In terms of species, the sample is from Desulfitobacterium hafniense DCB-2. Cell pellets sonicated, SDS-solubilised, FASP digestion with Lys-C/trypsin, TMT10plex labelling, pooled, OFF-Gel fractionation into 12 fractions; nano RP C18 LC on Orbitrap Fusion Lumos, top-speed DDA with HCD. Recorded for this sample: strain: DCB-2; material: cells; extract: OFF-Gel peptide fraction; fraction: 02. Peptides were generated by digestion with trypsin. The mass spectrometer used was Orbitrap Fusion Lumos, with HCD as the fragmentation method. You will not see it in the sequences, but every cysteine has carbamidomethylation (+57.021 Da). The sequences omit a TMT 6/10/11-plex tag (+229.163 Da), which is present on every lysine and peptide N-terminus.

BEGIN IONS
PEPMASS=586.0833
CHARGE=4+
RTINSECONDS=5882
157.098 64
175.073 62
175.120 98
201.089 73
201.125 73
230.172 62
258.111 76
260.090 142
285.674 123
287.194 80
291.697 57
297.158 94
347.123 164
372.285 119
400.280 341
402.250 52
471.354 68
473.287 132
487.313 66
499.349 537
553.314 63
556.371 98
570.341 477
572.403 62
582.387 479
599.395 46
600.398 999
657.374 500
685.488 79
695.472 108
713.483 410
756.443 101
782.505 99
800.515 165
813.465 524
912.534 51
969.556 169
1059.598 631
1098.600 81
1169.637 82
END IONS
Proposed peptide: GIVTISSGDIAEGVGVSPAQVR
Probability correct: 0.99
Could also be: nothing close
Modifications: only the fixed ones | Formula: C98[13C]4H174N27[15N]O34 | Calculated monoisotopic mass: 2340.2852 Da | Precursor mass error: +8.1 ppm | Intensity explained: 97% | Species: Desulfitobacterium hafniense | Neutral mass: 2340.304 Da | Residues whose order the peaks leave open: S7-D9, Q20-V21
Ions assigned: b4 600.398 | b9 1059.598 | b3 499.349 | y8 813.465 | y6 657.374 | b4-H2O 582.387 | y5 570.341 | b5 713.483 | b2 400.280 | y10 969.556 | b6 800.515 | internal SSGD 347.123 | internal SGD 260.090 | y4 473.287 | y5^2 285.674 | a2 372.285 | b5-H2O 695.472 | y7 756.443 | b6-H2O 782.505 | y1 175.120 | internal PAQ 297.158 | y12 1169.637 | y11 1098.600 | b1 287.194 | a5 685.488 | internal AEG 258.111 | internal AE 201.089 | internal VT 201.125 | a3 471.354 | internal GV 157.098 | y5-NH3 553.314 | a4 572.403 | cleaved tag 230.172 | internal SS 175.073 | y3 402.250 | y9 912.534